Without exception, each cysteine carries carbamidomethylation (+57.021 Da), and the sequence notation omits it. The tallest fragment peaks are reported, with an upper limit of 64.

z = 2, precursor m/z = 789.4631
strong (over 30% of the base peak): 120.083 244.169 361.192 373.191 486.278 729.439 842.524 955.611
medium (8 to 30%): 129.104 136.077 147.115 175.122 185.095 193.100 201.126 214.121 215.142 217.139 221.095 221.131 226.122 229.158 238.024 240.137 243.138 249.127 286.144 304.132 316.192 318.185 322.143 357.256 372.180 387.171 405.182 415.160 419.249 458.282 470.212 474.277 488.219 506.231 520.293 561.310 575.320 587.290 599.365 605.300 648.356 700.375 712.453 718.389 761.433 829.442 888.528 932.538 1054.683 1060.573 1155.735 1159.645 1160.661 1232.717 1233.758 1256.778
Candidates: {"GYTTTVLIPQFIPK": "almost certain"}
Modified residues: none
Monoisotopic mass: 1576.8865 Da
Error: +15.9 ppm
Explained intensity: 56%
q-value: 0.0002
Protein match: APC family permease (RAK27_02415, A0AAW9JLT1)
Species: Carnobacterium maltaromaticum
Neutral mass: 1576.912 Da
Peak annotations:
147.12 y1
244.17 y2
357.26 y3
729.44 y6
842.52 y7
955.61 y8
1054.68 y9
1155.74 y10
1256.78 y11
221.10 b2
322.14 b3
129.10 y1-18
304.13 b3-18
405.18 b4-18
506.23 b5-18
605.30 b6-18
718.39 b7-18
193.10 a2
201.13 int(TV)
226.12 int(PQ)
373.19 int(PQF)
486.28 int(IPQF)
120.08 Imm-F
136.08 Imm-Y

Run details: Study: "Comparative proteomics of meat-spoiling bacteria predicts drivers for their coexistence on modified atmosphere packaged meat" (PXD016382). Recorded for this sample: material: bacterial cells; medium: meat simulation medium; time: exponential growth phase. Proteins were cut into peptides with trypsin. Recorded with HCD fragmentation (instrument: Q Exactive HF-X).